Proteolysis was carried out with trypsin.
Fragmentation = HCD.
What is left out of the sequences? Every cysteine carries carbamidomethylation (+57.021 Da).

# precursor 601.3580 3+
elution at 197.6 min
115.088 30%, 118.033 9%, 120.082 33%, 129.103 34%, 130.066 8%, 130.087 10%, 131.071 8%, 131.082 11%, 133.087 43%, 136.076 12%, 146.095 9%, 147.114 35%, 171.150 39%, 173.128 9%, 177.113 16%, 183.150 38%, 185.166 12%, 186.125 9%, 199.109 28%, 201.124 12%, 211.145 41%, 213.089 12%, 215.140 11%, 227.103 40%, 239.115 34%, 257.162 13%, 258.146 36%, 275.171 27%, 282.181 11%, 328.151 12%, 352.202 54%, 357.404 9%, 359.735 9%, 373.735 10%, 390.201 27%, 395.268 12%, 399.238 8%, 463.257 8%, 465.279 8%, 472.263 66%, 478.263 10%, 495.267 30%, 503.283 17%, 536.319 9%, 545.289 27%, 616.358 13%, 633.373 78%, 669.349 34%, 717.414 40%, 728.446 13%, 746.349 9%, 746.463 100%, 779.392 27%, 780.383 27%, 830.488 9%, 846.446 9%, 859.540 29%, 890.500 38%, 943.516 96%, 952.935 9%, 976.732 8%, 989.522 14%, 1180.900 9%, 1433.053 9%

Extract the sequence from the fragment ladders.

With a charge of 3+, the precursor at m/z 601.3580 amounts to 1801.052 Da as a neutral molecule.

Here is the y series, read from the C-terminus and starting from water plus a proton (19.018):
y1 147.114: +128.096 = K
y2 275.171: +128.057 = Q
y3 390.201: +115.030 = D
y4 503.283: +113.082 = L/I
y5 616.358: +113.075 = L/I
y6 717.414: +101.056 = T
y7 846.446: +129.032 = tentatively E
y8 943.516: +97.070 = P
From the final y ion to the full peptide (MH+): 858.54 = a stretch that the mass alone does not identify

Take a proton (1.007) as the start and read the b series from the N-terminus:
b2 239.115: +238.108 = tentatively H + T, order unknown
b3 352.202: +113.087 = L/I
b 633.373: +281.171 = a stretch that the mass alone does not identify
b 746.463: +113.090 = L/I
b 859.540: +113.077 = L/I

Together the steps give <gap 238.108>L<gap 281.171>LLP<gap 129.032>TLLDQK, with each open stretch written as its mass. Leu and Ile weigh the same, so both are written L.

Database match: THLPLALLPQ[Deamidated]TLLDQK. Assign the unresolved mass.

- TH: calculated 238.107, observed 238.108
- PLA: calculated 281.174, observed 281.171
- Q[Deamidated]: calculated 129.043, observed 129.032
Calculated mass 1801.035 Da; observed 1801.052 Da.

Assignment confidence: 99%
Interpreted peaks: 129.103 = y(1)-H2O+ | 130.087 = y(1)-NH3+ | 147.114 = y(1)+ | 183.150 = internal LP-CO | 199.109 = internal PQ[Deamidated]-CO | 211.145 = internal LP | 215.140 = internal TL | 227.103 = internal PQ[Deamidated] | 239.115 = b(2)+ | 257.162 = y(2)-H2O+ | 258.146 = y(2)-NH3+ | 275.171 = y(2)+ | 282.181 = internal PLA | 328.151 = internal PQ[Deamidated]T | 352.202 = b(3)+ | 373.735 = b(7)++ | 390.201 = y(3)+ | 395.268 = internal LPLA | 463.257 = y(8)-H2O++ | 472.263 = y(8)++ | 503.283 = y(4)+ | 616.358 = y(5)+ | 633.373 = b(6)+ | 669.349 = internal PQ[Deamidated]TLLD | 717.414 = y(6)+ | 728.446 = b(7)-H2O+ | 746.463 = b(7)+ | 846.446 = y(7)+ | 859.540 = b(8)+ | 943.516 = y(8)+